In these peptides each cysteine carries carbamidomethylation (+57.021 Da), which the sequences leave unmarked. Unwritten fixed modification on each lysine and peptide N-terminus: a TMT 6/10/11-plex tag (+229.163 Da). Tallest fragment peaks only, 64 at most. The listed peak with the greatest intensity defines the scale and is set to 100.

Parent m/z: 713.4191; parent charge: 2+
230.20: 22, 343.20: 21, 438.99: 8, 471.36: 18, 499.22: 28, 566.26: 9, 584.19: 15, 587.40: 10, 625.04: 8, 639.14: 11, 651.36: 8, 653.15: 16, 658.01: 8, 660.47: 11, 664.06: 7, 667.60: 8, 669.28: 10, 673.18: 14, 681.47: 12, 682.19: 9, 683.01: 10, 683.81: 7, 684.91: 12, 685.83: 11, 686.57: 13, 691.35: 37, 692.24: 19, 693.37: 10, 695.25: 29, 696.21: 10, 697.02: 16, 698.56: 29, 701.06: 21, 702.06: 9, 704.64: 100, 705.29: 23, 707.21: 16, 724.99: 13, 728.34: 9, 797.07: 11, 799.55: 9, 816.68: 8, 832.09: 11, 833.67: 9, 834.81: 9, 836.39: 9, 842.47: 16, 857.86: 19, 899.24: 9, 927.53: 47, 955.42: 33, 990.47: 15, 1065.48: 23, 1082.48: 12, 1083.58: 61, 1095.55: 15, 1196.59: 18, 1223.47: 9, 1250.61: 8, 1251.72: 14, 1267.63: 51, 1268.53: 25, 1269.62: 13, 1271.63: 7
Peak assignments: b1+ at 343.20; b2+ at 471.36; y5+ at 499.22; b3-H2O+ at 566.26; b3+ at 584.19; b4-NH3+ at 681.47; b4+ at 698.56; parent-H2O++ at 704.64; y7+ at 728.34; b5+ at 799.55; y8+ at 842.47; b6+ at 927.53; y9+ at 955.42; y10+ at 1083.58; b8+ at 1095.55; b10+ at 1251.72
Possible sequences:
- LQLNTQPAVGR | almost certain
Modifications: only the fixed ones; Elemental formula: C59[13C]4H109N18[15N]O18; Mass error: -4.6 ppm; Share of listed intensity explained: 39%; Backbone bonds with an ion: 8 of 10; Measured neutral mass: 1424.824 Da; Termini: one end was not made by the enzyme; Order not shown by the fragments: P7-A8, V9-G10

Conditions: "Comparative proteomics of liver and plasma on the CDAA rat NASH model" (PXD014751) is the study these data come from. The sample was obtained from Rattus norvegicus. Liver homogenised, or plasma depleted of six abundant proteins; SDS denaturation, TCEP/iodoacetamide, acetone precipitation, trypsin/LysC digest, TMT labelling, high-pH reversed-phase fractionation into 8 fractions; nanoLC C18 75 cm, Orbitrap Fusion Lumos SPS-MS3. Sample details: strain: Han Wistar (RjHan:WI); time: 12 weeks on diet; diet: CDAA and CSAA animals mixed in one TMT plex. Proteolytic enzyme: trypsin. Mass spectrometer Orbitrap Fusion Lumos, fragmentation CID. Fragment tolerance: 0.5 m/z.